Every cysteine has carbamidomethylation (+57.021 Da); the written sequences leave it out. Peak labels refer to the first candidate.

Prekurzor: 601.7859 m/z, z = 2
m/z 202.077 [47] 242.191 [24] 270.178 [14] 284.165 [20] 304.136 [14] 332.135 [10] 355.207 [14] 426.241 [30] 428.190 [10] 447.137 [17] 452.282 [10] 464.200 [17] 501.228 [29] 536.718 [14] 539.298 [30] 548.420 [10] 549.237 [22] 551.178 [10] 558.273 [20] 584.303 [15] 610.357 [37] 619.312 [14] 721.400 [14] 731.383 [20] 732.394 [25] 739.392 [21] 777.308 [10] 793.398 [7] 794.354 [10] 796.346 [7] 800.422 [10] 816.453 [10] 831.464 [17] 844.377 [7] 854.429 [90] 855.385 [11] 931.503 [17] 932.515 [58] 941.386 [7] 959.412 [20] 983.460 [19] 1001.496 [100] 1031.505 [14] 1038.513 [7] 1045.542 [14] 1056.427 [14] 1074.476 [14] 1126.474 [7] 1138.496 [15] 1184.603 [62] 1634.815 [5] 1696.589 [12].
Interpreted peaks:
284.165: y2
355.207: y3
426.241: y4
610.357: y6
739.392: y7
854.429: y8
1001.496: y9
558.273: y10 2+
202.077: b2
777.308: b7
1056.427: b10
721.400: y7-H2O
983.460: y9-H2O
447.137: b4-NH3
What it could be:
1) SNFDEALAAHK (99%)
Molecular formula: C52H79N15O18 | Error: -12.9 ppm | Backbone bonds with an ion: 9 of 10 | From protein: Protein disulfide-isomerase (Cadr_000019957, A0A5N4D3K2) | Residues: 89-99 | Protein's organism: Camelus dromedarius

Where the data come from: The sample was prepared from Camelus dromedarius. Protein extraction, in-solution trypsin digestion and C18 clean-up; LC-MS/MS on a TripleTOF 5600. The protease here was trypsin. The mass spectrometer used for acquisition was TripleTOF 5600.